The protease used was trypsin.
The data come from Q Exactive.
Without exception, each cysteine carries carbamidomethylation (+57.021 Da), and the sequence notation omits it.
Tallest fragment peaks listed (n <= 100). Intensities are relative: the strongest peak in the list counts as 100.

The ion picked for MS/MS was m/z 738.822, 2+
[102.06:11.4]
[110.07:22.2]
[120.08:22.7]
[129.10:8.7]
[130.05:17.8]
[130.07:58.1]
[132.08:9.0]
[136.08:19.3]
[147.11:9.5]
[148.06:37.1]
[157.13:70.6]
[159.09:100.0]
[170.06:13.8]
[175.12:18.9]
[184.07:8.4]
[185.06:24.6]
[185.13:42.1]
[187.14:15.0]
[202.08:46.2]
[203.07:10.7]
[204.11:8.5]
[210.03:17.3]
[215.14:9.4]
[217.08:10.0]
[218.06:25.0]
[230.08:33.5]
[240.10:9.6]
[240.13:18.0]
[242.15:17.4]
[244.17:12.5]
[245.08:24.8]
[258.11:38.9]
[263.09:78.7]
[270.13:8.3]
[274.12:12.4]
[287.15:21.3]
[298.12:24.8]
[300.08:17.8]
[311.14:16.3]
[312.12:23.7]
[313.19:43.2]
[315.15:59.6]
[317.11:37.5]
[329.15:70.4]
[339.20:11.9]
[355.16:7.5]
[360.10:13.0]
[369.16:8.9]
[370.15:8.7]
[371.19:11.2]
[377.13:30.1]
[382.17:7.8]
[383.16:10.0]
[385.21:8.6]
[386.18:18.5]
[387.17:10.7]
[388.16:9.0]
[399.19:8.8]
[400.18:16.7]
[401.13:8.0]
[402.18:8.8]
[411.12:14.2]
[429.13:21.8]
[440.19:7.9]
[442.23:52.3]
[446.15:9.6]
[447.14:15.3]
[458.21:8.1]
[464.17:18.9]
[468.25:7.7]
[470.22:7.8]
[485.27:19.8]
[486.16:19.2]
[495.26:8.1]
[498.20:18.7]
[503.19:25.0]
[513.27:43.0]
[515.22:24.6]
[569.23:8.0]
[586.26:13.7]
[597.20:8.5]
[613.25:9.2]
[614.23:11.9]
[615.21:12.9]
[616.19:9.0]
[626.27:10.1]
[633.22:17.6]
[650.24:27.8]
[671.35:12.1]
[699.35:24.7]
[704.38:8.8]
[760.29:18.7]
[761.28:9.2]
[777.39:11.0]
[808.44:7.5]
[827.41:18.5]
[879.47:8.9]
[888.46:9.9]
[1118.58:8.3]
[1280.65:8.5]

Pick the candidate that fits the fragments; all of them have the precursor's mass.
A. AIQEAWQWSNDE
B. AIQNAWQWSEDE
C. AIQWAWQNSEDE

Answer: A

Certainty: 99%
Annotated peaks:
- immonium E, 102.06
- y1-H2O, 130.05
- y1, 148.06
- a2, 157.13
- immonium W, 159.09
- b2, 185.13
- y2-H2O, 245.08
- y2, 263.09
- QEA-H2O internal, 311.14
- b3, 313.19
- SND internal, 317.11
- QEA internal, 329.15
- y3-NH3, 360.10
- EAW-H2O internal, 369.16
- WSN-H2O internal, 370.15
- IQE internal, 371.19
- y3, 377.13
- AWQ internal, 386.18
- EAW internal, 387.17
- WSN internal, 388.16
- QWS internal, 402.18
- b4, 442.23
- y4-H2O, 446.15
- y4-NH3, 447.14
- y4, 464.17
- a5, 485.27
- b5-H2O, 495.26
- WSND internal, 503.19
- b5, 513.27
- QEAW internal, 515.22
- y5-NH3, 633.22
- y5, 650.24
- a6, 671.35
- b6, 699.35
- y6-H2O, 760.29
- y6-NH3, 761.28
- b7, 827.41